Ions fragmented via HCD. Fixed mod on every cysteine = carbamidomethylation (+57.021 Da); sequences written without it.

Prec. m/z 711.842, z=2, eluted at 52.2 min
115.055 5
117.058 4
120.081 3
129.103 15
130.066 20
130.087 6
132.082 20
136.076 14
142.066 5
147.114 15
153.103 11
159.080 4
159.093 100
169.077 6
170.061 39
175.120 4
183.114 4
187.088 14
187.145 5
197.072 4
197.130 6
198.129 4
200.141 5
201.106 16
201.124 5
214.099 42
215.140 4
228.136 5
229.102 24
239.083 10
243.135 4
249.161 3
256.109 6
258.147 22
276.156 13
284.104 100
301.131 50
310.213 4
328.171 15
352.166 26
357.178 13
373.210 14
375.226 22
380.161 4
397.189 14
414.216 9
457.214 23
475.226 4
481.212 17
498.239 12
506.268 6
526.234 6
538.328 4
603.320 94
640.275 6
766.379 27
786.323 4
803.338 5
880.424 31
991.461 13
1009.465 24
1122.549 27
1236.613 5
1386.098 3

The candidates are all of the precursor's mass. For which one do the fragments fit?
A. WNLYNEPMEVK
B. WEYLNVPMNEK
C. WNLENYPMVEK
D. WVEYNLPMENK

Option C, WNLENYPMVEK.

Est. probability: 99%
Matched peaks: 129.103 = y1-H2O | 130.087 = y1-NH3 | 136.076 = Imm-Y | 147.114 = y1 | 159.093 = Imm-W | 200.141 = int. NL-CO | 201.106 = int. PM-CO | 215.140 = int. LE-CO | 228.136 = int. NL | 229.102 = int. PM | 243.135 = int. LE | 258.147 = y2-H2O | 276.156 = y2 | 284.104 = b2-NH3 | 301.131 = b2 | 328.171 = int. PMV | 357.178 = int. NLE | 375.226 = y3 | 397.189 = b3-NH3 | 414.216 = b3 | 457.214 = int. PMVE | 506.268 = y4 | 526.234 = b4-NH3 | 603.320 = y5 | 640.275 = b5-NH3 | 766.379 = y6 | 803.338 = b6-NH3 | 880.424 = y7 | 991.461 = y8-H2O | 1009.465 = y8 | 1122.549 = y9 | 1236.613 = y10